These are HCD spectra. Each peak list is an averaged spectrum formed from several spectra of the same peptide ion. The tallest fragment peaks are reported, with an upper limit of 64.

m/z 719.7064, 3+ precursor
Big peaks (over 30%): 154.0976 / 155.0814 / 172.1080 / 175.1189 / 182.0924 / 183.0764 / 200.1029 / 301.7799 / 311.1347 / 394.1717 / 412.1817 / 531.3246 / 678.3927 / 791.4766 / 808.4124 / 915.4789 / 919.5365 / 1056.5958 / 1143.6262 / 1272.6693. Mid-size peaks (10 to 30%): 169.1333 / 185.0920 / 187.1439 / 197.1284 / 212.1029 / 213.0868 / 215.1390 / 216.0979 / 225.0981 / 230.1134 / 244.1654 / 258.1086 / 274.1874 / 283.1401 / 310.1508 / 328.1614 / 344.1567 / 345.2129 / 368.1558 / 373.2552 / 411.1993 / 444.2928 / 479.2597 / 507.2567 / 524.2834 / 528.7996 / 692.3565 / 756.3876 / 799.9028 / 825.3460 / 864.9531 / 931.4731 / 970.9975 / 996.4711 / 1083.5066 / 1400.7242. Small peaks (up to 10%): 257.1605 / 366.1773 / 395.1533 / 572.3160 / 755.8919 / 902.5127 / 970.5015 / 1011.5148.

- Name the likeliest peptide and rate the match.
  1) QAQTLSQQESHQLFSAVVR, secure, 99%

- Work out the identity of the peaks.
  y7: 791.4766
y8: 919.5365
y6: 678.3927
y14++: 808.4124
b3-NH3: 311.1347
b2-H2O: 182.0924
y5: 531.3246
y1: 175.1189
b4-NH3: 412.1817
y10: 1143.6262
b2: 200.1029
a2: 172.1080
y9: 1056.5958
b2-NH3: 183.0764
y16++: 915.4789
y11: 1272.6693
int(SQ): 216.0979
int(QT-H2O): 212.1029
y15++: 864.9531
b3: 328.1614
int(TL-H2O): 197.1284
b3-H2O: 310.1508
y4: 444.2928
y12: 1400.7242
int(TL-CO): 187.1439
y17-NH3++: 970.9975
y2: 274.1874
int(QT): 230.1134
y13-NH3++: 756.3876
y12-NH3++: 692.3565
int(QE): 258.1086
y3: 373.2552
b10-H2O: 1083.5066
int(TL): 215.1390
int(SH): 225.0981
b4-H2O: 411.1993
y9++: 528.7996
int(SQQ): 344.1567
y14-NH3++: 799.9028
b5-H2O: 524.2834
b9-H2O: 996.4711
y13-H2O++: 755.8919
y2-NH3: 257.1605
y17-H2O++: 970.5015
y8-NH3: 902.5127
y10++: 572.3160

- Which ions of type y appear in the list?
  y1, y2, y3, y4, y5, y6, y7, y8, y9, y10, y11, y12, y14, y15 and y16.

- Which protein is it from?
  Bifunctional protein TrpGD (trpGD, P00904), residues 209 to 227.

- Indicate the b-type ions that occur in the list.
  b2 and b3.

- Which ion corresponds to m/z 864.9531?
  The peak at m/z 864.9531 is y15++: the last 15 residues (LSQQESHQLFSAVVR), charge 2+.